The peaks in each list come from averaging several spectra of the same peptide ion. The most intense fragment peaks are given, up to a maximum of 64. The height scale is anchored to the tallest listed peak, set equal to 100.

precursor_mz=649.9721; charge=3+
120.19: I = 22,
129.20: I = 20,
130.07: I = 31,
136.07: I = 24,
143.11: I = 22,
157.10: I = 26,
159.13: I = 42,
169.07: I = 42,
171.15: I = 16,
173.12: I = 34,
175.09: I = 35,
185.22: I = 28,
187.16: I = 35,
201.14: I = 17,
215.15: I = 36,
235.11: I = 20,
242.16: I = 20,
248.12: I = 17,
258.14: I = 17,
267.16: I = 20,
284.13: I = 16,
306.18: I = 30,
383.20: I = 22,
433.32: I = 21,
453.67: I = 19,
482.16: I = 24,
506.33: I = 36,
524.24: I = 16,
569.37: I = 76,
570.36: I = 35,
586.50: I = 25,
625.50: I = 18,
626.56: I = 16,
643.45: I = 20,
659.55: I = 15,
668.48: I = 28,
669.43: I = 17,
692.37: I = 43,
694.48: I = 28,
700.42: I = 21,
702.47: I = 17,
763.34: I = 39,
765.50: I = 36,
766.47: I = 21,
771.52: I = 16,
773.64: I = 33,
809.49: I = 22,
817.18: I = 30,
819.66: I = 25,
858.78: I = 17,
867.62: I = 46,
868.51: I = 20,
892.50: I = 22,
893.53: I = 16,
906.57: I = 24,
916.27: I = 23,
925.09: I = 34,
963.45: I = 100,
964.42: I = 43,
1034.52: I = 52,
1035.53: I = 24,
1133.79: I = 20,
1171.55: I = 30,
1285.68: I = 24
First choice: VDTSFINHAAEAWAEMR
Confidence in the match: near certain, 99%
Alternatives: nothing close
Chemical formula: C85H126N24O27S; Calculated mass: 1946.8945 Da; Matched intensity: 49%; Residues the ladder does not order: F5-I6, A14-E15
What each peak is: y1 at 175.09; y2 at 306.18; y4 at 506.33; y5 at 692.37; y6 at 763.34; y7 at 892.50; y8 at 963.45; y8++ at 482.16; y9 at 1034.52; y10 at 1171.55; y10++ at 586.50; y11 at 1285.68; y11++ at 643.45; y13++ at 773.64; y14++ at 817.18; y15++ at 867.62; y16++ at 925.09; b2 at 215.15; y1-H2O at 157.10; a2 at 187.16; Imm-F at 120.19; Imm-W at 159.13; y7 isotope at 893.53; y8 isotope at 964.42; y9 isotope at 1035.53

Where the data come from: In terms of species, the sample is from Zea mays. Fragmentation method: HCD. The fragment scans are low resolution (about ±0.5 m/z).